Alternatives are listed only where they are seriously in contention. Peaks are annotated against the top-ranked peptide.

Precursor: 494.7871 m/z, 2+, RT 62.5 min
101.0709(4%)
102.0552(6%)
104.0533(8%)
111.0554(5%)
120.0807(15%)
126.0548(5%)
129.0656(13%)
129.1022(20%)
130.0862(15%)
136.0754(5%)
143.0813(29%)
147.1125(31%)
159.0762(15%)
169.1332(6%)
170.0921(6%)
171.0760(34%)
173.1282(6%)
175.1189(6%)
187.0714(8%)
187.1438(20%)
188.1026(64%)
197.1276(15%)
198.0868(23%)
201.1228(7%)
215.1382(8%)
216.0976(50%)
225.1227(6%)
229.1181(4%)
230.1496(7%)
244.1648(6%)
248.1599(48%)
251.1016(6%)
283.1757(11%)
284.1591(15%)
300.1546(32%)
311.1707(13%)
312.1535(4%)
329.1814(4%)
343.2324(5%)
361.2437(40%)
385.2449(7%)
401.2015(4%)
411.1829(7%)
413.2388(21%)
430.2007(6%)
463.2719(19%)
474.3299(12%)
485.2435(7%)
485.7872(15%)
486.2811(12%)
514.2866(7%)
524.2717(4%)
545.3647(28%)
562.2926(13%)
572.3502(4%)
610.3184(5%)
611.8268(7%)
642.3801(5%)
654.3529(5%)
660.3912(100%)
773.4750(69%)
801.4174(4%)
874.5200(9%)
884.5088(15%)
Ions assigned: 660.39: y6 | 773.48: y7 | 188.10: a2 | 216.10: b2 | 248.16: y2 | 361.24: y3 | 300.15: internal IDA | 147.11: y1 | 545.36: y5 | 198.09: b2-H2O | 413.24: internal IDAI | 129.10: y1-H2O | 187.14: internal TI-CO | 159.08: internal DA-CO | 197.13: internal TI-H2O | 130.09: y1-NH3 | 311.17: b3-H2O | 474.33: y4 | 874.52: y8 | 215.14: internal TI | 187.07: internal DA | 230.15: y2-H2O | 201.12: internal ID-CO | 642.38: y6-H2O | 343.23: y3-H2O | 610.32: b6-H2O | 312.15: b3-NH3 | 229.12: internal ID | 329.18: b3 | 401.20: internal TIDA
Possible identities:
1. NTIDAILTK: 99%
PTMs: none; Intensity explained: 68%; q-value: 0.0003; Protein match: ABC transporter domain-containing protein (AXG93_673s1320, A0A176WKS9); Location: 173-181

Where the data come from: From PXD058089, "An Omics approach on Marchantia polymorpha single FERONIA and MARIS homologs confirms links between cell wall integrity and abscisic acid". The sample comes from Marchantia polymorpha. Experimental condition: run type: fraction series; material: thallus with rhizoids; pooled conditions: Tak-1, Tak-2, Mpfer-1, Mpmri-1; extract: strong cation exchange fractionation; fraction: SCX fraction 5. The peptides come from proteins digested with trypsin. The instrument in this experiment was Q Exactive Plus; ions were fragmented by HCD.